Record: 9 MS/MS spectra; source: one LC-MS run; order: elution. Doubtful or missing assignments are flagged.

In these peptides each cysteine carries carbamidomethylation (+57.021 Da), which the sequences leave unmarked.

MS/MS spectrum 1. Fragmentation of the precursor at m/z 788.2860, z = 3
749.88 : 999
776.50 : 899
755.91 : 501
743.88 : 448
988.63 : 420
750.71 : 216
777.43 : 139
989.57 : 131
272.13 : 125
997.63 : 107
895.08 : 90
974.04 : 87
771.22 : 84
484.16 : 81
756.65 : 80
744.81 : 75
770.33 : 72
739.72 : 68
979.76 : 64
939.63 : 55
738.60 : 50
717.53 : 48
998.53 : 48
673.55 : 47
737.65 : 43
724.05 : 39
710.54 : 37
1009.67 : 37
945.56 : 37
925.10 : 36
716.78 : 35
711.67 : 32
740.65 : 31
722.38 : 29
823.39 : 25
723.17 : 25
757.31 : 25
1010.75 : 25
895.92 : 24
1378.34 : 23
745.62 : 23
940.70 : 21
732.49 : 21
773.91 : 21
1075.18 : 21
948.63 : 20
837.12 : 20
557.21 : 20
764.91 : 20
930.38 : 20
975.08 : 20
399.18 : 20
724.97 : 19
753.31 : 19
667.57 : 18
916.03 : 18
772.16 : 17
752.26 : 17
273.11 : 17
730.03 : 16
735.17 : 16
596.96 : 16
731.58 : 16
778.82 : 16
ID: ESEAGTGSS[Phospho]EHEDGEREGS[Phospho]PR (prob. 0.55); or ESEAGT[Phospho]GSSEHEDGEREGS[Phospho]PR (prob. 0.20); or ESEAGTGS[Phospho]SEHEDGEREGS[Phospho]PR (prob. 0.10)
Assignments, taking the likeliest candidate: y2 272.13 | y8++ 484.16 | precursor-H3PO4+++ 755.91 | y13-H3PO4++ 773.91 | y15++ 895.08 | y17-H3PO4++ 925.10 | y16++ 945.56 | y17++ 974.04 | b19-H3PO4++ 997.63 | y18++ 1009.67

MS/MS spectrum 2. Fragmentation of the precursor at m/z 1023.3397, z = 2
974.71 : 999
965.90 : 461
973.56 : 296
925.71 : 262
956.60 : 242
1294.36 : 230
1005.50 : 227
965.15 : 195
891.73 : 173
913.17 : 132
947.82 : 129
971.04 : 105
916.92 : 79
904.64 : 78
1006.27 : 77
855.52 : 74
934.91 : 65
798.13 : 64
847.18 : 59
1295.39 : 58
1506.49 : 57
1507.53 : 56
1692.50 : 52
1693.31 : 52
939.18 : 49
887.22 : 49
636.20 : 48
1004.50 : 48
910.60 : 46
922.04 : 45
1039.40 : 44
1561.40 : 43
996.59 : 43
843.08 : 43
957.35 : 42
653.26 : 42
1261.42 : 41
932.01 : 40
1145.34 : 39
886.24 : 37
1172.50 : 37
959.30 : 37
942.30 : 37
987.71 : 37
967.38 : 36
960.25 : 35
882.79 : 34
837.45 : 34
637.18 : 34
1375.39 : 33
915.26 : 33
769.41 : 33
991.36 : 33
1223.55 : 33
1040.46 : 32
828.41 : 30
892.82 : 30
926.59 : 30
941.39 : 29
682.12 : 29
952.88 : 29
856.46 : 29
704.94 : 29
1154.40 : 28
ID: EPEEGEDDRDS[Phospho]ANGEDDS (prob. 0.99)
Assignments: y6 636.20 | b6-H2O 653.26 | b16++ 913.17 | b17++ 971.04 | precursor-H3PO4++ 974.71 | b9-H2O 1039.40 | y10 1145.34 | b10-H2O 1154.40 | b10 1172.50 | y12 1375.39 | b13-H2O 1506.49 | y14 1561.40 | b15-H2O 1692.50 | b15-H2O iso1 1693.31

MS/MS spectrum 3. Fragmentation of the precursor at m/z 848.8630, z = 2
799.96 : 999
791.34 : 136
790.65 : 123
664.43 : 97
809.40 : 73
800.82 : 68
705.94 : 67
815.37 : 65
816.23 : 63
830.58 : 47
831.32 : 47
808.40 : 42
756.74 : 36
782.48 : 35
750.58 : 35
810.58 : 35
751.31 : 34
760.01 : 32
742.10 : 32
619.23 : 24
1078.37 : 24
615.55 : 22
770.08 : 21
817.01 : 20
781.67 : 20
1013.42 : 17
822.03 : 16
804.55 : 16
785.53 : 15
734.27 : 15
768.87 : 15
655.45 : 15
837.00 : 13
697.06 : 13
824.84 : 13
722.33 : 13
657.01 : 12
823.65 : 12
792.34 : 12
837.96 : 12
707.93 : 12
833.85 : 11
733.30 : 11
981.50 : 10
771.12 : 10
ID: REGPIGGES[Phospho]DSEEVR (prob. 0.85)
Assignments: y5 619.23 | precursor-H3PO4++ 799.96 | b10 1078.37

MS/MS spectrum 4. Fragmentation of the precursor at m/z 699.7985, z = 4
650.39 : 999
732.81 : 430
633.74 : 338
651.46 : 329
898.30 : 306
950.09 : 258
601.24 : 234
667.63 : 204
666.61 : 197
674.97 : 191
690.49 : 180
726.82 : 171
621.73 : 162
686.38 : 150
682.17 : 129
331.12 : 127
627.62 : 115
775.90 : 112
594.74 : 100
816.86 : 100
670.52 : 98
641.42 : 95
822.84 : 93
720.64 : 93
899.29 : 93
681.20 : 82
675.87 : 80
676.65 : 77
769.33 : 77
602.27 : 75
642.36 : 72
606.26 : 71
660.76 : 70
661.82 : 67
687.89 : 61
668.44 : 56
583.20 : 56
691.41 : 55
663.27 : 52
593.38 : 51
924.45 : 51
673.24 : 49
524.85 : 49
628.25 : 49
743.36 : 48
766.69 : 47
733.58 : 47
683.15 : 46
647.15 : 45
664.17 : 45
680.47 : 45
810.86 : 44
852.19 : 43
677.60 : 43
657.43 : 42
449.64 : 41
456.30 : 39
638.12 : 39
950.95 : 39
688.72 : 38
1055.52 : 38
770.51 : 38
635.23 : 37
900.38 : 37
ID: EAAEAEPAEPSS[Phospho]PAAEAEGASASSTSSPK (prob. 0.25); or EAAEAEPAEPSSPAAEAEGASASS[Phospho]TSSPK (prob. 0.10); or EAAEAEPAEPSSPAAEAEGASASSTSS[Phospho]PK (prob. 0.10); or EAAEAEPAEPSSPAAEAEGASASSTS[Phospho]SPK (prob. 0.10)
Assignments, taking the likeliest candidate: y3 331.12 | b6-H2O 583.20 | b6 601.24 | b6 iso1 602.27 | y6 606.26 | y15++ 690.49 | b8 769.33 | b8 iso1 770.51 | b9 898.30 | b9 iso1 899.29 | b20-H3PO4++ 924.45 | y20++ 950.09

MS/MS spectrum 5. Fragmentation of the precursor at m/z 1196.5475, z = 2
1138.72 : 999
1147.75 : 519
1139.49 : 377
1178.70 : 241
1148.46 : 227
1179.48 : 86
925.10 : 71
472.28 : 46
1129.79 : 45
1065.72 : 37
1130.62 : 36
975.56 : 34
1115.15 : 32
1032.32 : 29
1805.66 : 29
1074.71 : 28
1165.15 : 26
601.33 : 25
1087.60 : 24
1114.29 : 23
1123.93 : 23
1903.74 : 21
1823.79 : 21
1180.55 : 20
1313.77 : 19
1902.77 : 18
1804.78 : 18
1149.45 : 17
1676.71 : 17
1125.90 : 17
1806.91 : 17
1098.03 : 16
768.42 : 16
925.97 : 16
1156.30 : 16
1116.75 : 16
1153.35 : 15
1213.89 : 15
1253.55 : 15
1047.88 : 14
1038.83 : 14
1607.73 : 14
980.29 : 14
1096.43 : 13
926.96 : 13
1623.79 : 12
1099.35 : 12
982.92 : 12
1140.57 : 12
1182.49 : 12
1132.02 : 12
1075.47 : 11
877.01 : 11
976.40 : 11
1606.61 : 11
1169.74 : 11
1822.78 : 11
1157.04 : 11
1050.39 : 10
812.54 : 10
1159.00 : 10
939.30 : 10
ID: EAELTPENIAAAREES[Phospho]EPEVK (prob. 0.95)
Assignments: y4 472.28 | y5 601.33 | y16++ 925.10 | y17++ 975.56 | y18++ 1032.32 | b20-H3PO4++ 1074.71 | y19-H2O++ 1087.60 | precursor-H3PO4++ 1147.75 | b17-H3PO4 1822.78

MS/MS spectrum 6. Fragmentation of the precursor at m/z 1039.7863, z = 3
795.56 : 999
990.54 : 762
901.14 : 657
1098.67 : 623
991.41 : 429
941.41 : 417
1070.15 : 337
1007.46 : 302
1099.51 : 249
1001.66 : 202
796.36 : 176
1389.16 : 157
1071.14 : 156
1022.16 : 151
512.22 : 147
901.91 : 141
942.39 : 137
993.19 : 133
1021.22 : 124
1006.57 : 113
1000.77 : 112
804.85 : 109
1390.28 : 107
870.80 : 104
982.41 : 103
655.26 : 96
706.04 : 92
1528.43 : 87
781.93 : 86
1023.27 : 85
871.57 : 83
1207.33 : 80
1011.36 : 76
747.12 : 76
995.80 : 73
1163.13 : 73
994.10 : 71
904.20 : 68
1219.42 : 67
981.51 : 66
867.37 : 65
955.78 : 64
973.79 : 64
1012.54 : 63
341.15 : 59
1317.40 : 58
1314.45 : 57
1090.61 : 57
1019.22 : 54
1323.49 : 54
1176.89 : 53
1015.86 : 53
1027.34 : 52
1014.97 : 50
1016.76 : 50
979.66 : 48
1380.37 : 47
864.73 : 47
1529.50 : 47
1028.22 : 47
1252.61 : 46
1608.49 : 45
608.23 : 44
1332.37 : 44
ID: [Gln->pyro-Glu]-QNS[Phospho]DPTSEGPGPSPNPPSWVRPDNEAPPK (prob. 0.50); or [Gln->pyro-Glu]-QNSDPT[Phospho]SEGPGPSPNPPSWVRPDNEAPPK (prob. 0.20); or [Gln->pyro-Glu]-QNSDPTS[Phospho]EGPGPSPNPPSWVRPDNEAPPK (prob. 0.20)
Assignments, taking the likeliest candidate: y3 341.15 | y9++ 512.22 | b6-H3PO4 608.23 | y6 655.26 | b6 706.04 | y13++ 747.12 | y14++ 795.56 | y8 867.37 | y25+++ 870.80 | y16++ 901.14 | b8-H2O 904.20 | y18++ 993.19 | y9-NH3 1006.57 | precursor-H3PO4+++ 1007.46 | y20++ 1070.15 | y21++ 1098.67 | y22++ 1163.13 | b13-H3PO4 1219.42 | b13 1317.40 | b26++ 1389.16 | b15 1528.43 | b15 iso1 1529.50

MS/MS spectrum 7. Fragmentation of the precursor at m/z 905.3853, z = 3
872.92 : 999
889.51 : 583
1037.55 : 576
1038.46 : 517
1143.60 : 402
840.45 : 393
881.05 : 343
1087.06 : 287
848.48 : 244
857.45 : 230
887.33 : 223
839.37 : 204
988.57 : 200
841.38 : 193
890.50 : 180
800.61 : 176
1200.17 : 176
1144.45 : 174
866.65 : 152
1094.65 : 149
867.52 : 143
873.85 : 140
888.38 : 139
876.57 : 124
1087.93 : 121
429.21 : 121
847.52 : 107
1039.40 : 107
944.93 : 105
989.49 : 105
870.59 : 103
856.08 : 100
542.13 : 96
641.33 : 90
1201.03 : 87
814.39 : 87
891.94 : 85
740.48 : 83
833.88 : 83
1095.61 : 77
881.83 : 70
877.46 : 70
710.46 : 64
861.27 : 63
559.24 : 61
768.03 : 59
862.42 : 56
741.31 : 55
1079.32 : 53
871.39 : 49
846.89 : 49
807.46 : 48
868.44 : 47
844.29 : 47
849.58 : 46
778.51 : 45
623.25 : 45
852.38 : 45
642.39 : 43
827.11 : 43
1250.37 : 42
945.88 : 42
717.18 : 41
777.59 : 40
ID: DTVIIVSEPS[Phospho]EDEESHDLPS[Phospho]VTR (prob. 0.30); or DTVIIVSEPS[Phospho]EDEESHDLPSVT[Phospho]R (prob. 0.25); or DTVIIVSEPSEDEES[Phospho]HDLPS[Phospho]VTR (prob. 0.10); or DTVIIVSEPSEDEES[Phospho]HDLPSVT[Phospho]R (prob. 0.10)
Assignments, taking the likeliest candidate: b4 429.21 | y4 or b5 542.13 | b6 641.33 | b6 iso1 642.39 | b7-H2O 710.46 | y20+++ 800.61 | b8-H2O 839.37 | b15-H2O++ 846.89 | b15++ 856.08 | b8 857.45 | precursor-H3PO4+++ 872.92 | y14++ 881.05 | y16-H3PO4++ 944.93 | y17-H3PO4++ 988.57 | y17++ 1037.55 | y18++ or b19++ 1087.06 | y19-H3PO4++ 1094.65 | y19++ 1143.60 | y20++ 1200.17 | b11 1250.37

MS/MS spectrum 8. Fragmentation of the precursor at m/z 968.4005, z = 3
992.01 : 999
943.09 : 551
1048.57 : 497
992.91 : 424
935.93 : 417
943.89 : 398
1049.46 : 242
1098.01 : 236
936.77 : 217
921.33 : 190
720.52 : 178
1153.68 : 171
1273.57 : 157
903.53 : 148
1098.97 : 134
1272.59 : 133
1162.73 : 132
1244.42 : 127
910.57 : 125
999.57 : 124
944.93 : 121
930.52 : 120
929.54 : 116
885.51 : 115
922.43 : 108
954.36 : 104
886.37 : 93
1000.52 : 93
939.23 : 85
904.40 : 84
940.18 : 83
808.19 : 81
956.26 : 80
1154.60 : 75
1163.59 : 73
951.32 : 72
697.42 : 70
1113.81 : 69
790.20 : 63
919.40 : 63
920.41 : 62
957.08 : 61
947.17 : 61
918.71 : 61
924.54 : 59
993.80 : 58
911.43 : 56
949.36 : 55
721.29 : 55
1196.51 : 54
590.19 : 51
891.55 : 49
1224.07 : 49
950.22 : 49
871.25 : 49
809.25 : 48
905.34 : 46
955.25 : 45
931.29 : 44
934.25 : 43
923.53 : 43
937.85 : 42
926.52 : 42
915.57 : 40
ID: SSGQGYEVIPDDFDAAS[Phospho]LDHEPCASR (prob. 0.65); or SSGQGYEVIPDDFDAASLDHEPCAS[Phospho]R (prob. 0.25)
Assignments, taking the likeliest candidate: y5 590.19 | b8 808.19 | b8 iso1 809.25 | b9-H2O 903.53 | b9-H2O iso1 904.40 | b17++ or y24+++ 910.57 | b9 921.33 | b9 iso1 922.43 | precursor-H3PO4+++ 935.93 | y17-H3PO4++ or y16++ 943.09 | y8-NH3 954.36 | y8-NH3 iso1 955.25 | y17++ 992.01 | y18-H3PO4++ 999.57 | y18++ 1048.57 | y19++ 1098.01 | y20-H2O++ or y10-H3PO4 1153.68 | y20++ 1162.73 | y21++ 1244.42 | y22++ or b24-H3PO4++ 1272.59

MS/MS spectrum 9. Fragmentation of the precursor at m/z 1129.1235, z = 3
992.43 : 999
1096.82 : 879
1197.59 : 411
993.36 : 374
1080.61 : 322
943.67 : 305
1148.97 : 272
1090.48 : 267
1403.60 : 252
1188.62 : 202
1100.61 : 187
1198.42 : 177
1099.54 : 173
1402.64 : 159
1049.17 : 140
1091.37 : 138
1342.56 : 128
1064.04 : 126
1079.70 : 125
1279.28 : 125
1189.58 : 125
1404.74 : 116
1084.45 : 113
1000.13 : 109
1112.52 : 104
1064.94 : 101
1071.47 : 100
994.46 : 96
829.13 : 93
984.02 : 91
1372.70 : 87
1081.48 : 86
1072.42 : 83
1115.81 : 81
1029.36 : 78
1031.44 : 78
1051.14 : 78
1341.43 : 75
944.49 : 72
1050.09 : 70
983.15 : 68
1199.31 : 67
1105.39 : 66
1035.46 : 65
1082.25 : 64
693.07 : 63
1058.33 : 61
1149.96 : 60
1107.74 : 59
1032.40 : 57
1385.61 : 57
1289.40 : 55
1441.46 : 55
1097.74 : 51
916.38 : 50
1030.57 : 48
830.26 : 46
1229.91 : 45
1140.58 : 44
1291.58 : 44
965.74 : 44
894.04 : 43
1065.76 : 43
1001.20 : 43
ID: HFTEQWYPVTLPTGS[Phospho]GGSGGMGSGGGGGSGGGS[Phospho]GGK (prob. 0.15); or HFTEQWYPVTLPTGS[Phospho]GGSGGMGSGGGGGS[Phospho]GGGSGGK (prob. 0.10); or HFTEQWYPVTLPTGSGGS[Phospho]GGMGSGGGGGSGGGS[Phospho]GGK (prob. 0.10); or HFTEQWYPVTLPTGSGGSGGMGSGGGGGS[Phospho]GGGS[Phospho]GGK (prob. 0.10)
Assignments, taking the likeliest candidate: y24++ or y25-H3PO4++ 943.67 | b7 or y25++ 992.43 | y26-H3PO4++ 1000.13 | y26++ 1049.17 | y14 1058.33 | b8-H2O 1071.47 | b8-H2O iso1 1072.42 | y27-H2O++ 1090.48 | precursor-H3PO4+++ 1096.82 | y27++ 1099.54 | b22-H3PO4++ 1115.81 | y28++ 1148.97 | b9 1188.62 | b9 iso1 1189.58 | y29++ 1197.59 | y30++ 1279.28 | b11 1402.64

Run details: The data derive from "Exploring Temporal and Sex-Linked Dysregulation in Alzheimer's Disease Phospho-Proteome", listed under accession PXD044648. The sample under study is from Mus musculus. Global hippocampal phosphoproteome profiling of the 5XFAD familial Alzheimer's disease mouse model versus wild-type mice across three ages (three, six and nine months) with equal numbers of males and females. These runs belong to the nine-month time point. Hippocampus lysed in 2% SDS with protease/phosphatase inhibitors, FASP digestion with LysC/trypsin, C18 desalting, TiO2 phosphopeptide enrichment; 300 ng injected, randomized; NanoAcquity UPLC with Orbitrap Elite LC-MS/MS. Experimental condition: material: hippocampus; time: 9 months of age; extract: TiO2-enriched phosphopeptides. The enzyme used for digestion was trypsin. Spectra were recorded on LTQ Orbitrap Elite using CID fragmentation. The fragment scans are low resolution (about ±0.5 m/z).